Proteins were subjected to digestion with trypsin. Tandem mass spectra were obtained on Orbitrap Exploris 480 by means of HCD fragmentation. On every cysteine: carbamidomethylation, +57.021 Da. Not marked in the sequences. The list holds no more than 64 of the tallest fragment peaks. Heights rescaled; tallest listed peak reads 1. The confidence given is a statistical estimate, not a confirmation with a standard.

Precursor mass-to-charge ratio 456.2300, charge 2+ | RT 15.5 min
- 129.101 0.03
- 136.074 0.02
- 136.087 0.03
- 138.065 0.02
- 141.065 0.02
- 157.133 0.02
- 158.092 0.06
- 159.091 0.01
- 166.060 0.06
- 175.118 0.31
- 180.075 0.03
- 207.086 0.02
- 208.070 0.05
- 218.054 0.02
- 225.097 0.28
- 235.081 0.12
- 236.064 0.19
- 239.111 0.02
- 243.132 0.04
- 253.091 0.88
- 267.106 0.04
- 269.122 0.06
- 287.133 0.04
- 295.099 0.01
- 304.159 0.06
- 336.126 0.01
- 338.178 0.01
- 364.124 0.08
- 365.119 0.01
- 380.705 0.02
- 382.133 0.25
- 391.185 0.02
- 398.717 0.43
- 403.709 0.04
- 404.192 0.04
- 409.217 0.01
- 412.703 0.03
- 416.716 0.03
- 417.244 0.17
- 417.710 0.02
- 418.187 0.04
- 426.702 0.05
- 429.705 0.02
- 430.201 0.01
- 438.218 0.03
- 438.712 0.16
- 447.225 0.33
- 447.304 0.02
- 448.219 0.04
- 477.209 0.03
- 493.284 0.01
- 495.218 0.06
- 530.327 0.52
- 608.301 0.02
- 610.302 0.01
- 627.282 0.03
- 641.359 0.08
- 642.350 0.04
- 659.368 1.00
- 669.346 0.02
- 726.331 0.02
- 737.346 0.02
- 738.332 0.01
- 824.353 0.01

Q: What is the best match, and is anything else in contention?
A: DHELLER
Assignment confidence: 90%

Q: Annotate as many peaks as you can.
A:
y1-NH3	158.092
y1	175.118
a2	225.097
b2-H2O	235.081
int(HE-CO)	239.111
int(EL)	243.132
b2	253.091
int(HE)	267.106
y2-NH3	287.133
y2	304.159
b3-H2O	364.124
b3	382.133
y6++	398.717
y3	417.244
p-H2O++	447.225
b4-H2O	477.209
b4	495.218
y4	530.327
b5	608.301
y5-H2O	641.359
y5	659.368
b6	737.346

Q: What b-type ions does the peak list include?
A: b2, b3, b4, b5 and b6.

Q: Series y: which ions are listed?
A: y1, y2, y3, y4, y5 and y6.

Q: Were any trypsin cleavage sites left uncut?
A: None present.

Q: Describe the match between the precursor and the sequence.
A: The m/z should be 456.2327 in theory, so the error is -5.9 ppm.